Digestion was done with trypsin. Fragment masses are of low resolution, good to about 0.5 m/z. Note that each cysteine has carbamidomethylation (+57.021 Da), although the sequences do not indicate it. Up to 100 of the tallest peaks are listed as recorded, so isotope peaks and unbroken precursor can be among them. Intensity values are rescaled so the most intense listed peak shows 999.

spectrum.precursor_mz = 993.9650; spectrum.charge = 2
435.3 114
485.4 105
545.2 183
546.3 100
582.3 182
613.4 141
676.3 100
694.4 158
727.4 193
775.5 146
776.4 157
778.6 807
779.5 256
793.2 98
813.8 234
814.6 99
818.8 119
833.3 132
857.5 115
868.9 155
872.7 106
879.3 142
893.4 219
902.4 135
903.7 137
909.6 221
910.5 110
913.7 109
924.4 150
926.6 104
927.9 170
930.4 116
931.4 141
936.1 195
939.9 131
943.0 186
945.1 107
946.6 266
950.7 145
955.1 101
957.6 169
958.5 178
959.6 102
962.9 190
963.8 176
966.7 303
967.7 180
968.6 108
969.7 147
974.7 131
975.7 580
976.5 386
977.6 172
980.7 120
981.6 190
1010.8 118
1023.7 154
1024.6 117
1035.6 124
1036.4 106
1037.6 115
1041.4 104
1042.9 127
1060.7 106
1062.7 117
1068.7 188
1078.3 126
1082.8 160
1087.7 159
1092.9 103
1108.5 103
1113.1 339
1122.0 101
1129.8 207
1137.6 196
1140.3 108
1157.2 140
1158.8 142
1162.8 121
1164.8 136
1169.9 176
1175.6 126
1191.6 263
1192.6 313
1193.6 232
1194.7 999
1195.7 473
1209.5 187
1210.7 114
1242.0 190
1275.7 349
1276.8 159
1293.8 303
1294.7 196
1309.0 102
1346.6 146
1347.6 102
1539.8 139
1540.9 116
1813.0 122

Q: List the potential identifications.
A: EGNFDMVGNNMPVFFIR (confident)

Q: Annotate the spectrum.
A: 435.3 y3, 582.3 y4, 778.6 y6, 909.6 y7, 1023.7 y8, 1137.6 y9, 1194.7 y10, 1293.8 y11, 1539.8 y13, 694.4 b6, 1209.5 b11, 1813.0 b16, 545.2 b5-H2O, 676.3 b6-H2O, 775.5 b7-H2O, 776.4 b7-NH3, 1191.6 b11-H2O, 1192.6 b11-NH3, 779.5 y6+i, 910.5 y7+i, 1024.6 y8+i, 1193.6 b11-NH3+i, 1195.7 y10+i, 1210.7 b11+i, 1294.7 y11+i, 1540.9 y13+i

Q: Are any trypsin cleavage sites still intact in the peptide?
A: No site was missed.

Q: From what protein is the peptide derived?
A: Catalase (CHLRE_09g417150v5, A8J537), residues 130 to 146; it is shared, with other genes numbering 2.

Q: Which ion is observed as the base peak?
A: The ion at m/z 1194.7 is y10, corresponding to the last 10 residues (GNNMPVFFIR), charge 1+.

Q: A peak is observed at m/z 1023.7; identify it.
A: m/z 1023.7 is due to y8, that is, the last 8 residues (NMPVFFIR), charge 1+.